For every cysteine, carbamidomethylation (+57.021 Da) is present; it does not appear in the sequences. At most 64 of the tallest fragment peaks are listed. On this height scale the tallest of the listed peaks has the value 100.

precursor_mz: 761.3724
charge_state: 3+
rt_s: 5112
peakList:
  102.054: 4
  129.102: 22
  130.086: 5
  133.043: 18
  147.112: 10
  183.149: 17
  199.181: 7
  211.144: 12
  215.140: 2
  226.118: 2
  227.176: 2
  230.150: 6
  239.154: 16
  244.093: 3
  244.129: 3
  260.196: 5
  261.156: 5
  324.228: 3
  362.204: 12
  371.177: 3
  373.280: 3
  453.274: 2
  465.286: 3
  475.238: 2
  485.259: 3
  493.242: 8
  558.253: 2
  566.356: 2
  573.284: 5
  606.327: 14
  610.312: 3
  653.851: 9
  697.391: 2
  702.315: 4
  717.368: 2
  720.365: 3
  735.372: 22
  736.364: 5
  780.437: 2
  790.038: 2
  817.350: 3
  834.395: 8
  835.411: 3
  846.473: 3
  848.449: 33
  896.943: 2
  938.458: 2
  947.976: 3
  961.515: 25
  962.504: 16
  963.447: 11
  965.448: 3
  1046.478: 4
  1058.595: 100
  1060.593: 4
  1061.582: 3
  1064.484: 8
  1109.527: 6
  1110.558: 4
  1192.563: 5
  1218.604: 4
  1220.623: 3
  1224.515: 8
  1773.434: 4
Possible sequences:
#1 TKIDDFNETCPLLELMTNK [almost certain, 99%]
Modifications: only the fixed ones
Explained intensity: 71%
Bonds covered: 14 of 18
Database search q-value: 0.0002
Protein: Male fertility factor kl3 (kl-3, A8Y5B7)
Organism: Drosophila melanogaster
Neutral mass: 2281.095 Da
Residues the ladder does not order: T1-K2, I3-D5, P11-L12
Ions assigned: 102.054: imm(E) | 129.102: y1-18 | 130.086: y1-17 | 133.043: imm(C(cam)) | 147.112: y1 | 183.149: internal-PL-28 | 199.181: internal-LL-28 | 211.144: internal-PL | 227.176: internal-LL | 230.150: b2 | 244.093: internal-NE | 244.129: y2-17 | 261.156: y2 | 324.228: internal-PLL | 362.204: y3 | 371.177: internal-CPL | 475.238: y4-18 | 493.242: y4 | 566.356: internal-PLLEL | 573.284: b5 | 606.327: y5 | 697.391: internal-PLLELM | 717.368: y6-18 | 720.365: b6 | 735.372: y6 | 834.395: b7 | 848.449: y7 | 963.447: b8 | 1046.478: b9-18 | 1058.595: y9 | 1064.484: b9 | 1218.604: y10 | 1224.515: b10

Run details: In terms of species, the sample is from Drosophila melanogaster. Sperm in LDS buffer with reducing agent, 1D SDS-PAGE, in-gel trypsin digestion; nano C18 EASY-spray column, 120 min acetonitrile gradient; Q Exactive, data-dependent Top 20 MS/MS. Sample details: strain: w1118; material: sperm from seminal vesicles; time: 7 days old; medium: cornmeal medium. The proteins underwent trypsin digestion. Run on Q Exactive.